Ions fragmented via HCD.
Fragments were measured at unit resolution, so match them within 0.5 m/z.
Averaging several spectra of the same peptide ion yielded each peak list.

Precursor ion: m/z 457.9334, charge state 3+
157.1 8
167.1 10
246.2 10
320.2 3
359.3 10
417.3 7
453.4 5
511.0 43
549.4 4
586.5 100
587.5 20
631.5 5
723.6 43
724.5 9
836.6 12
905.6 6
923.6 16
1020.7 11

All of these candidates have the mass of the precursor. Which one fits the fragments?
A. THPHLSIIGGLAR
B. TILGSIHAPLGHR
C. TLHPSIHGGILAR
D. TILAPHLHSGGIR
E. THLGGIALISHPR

TLHPSIHGGILAR (C).

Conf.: confident
Fragment assignments: y1-18 (157.1); y2 (246.2); y3 (359.3); y9-18(2+) (453.4); y10(2+) (511.0); y6 (586.5); y6 isotope (587.5); b6-18 (631.5); y7 (723.6); y7 isotope (724.5); y8 (836.6); y9-18 (905.6); y9 (923.6); y10 (1020.7)